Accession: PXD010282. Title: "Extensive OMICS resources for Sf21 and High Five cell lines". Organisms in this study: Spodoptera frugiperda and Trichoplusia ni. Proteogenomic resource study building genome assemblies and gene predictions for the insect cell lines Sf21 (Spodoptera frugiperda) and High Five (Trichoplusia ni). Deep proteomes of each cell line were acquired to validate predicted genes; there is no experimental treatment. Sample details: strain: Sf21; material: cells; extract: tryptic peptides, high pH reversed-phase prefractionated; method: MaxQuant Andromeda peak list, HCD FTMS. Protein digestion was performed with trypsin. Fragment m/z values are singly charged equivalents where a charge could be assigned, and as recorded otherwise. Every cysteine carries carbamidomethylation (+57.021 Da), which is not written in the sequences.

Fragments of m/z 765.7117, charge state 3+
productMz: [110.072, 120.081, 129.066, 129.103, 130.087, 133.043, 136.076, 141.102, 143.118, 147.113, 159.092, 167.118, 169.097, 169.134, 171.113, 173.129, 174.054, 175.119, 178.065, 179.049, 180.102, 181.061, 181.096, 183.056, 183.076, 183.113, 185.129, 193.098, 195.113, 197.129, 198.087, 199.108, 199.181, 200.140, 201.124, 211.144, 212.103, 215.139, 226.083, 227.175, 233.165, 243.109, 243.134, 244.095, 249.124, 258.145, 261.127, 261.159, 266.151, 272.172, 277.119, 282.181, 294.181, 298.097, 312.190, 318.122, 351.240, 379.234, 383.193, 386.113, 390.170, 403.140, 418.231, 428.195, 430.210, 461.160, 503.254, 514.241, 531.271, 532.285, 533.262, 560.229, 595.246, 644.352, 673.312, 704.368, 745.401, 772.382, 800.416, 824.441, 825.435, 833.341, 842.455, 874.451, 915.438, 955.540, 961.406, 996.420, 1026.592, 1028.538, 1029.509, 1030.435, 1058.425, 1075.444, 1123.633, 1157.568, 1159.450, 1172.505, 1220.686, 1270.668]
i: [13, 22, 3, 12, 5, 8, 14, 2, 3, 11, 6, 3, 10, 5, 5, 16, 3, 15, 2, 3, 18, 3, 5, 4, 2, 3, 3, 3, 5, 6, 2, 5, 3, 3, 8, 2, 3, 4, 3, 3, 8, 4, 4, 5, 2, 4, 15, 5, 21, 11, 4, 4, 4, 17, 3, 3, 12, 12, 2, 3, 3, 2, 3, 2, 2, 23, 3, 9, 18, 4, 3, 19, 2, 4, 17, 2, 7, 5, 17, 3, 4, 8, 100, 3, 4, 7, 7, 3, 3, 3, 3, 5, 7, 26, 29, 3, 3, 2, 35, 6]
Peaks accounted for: y1 +R (175.119) | y4 +PVC (531.271) | y5 +L (644.352) | y6 +T (745.401) | y7 +P (842.455) | y8 +I (955.540) | y10 +PA (1123.633) | y11 +P (1220.686) | b2 +CH (298.097) | b3 +Y (461.160) | b4 +V (560.229) | b5 +L (673.312) | b6 +C (833.341) | b7 +Q (961.406) | b8 +N (1075.444) | b9 +P (1172.505) | y2-17 (318.122) | y4-17 (514.241) | y7-18 (824.441) | y7-17 (825.435) | b8-17 (1058.425) | a1 (133.043) | int. PA-28 (141.102) | int. PP-28 (167.118) | int. PA (169.097) | int. PV-28 (169.134) | int. PT-28 (171.113) | int. PT-18 (181.096) | int. AI (185.129) | int. PP (195.113) | int. PV (197.129) | int. PT (199.108) | int. IP (211.144) | int. NP (212.103) | int. TL (215.139) | int. QN (243.109) | int. PPA (266.151) | int. PAI (282.181) | int. IPT-18 (294.181) | int. IPT (312.190) | int. PPAI (379.234) | int. CQN (403.140) | immonium H (110.072) | immonium Y (136.076)
Likeliest peptide: CHYVLCQNPPAIPTLPVCR (almost certain)
Modified residues: only the fixed ones
Elemental formula: C100H159N29O27S3
Theoretical neutral mass: 2294.1122 Da
Error: +0.5 ppm
Matched intensity: 63%
Bond coverage: 14 of 18
Observed mass: 2294.113 Da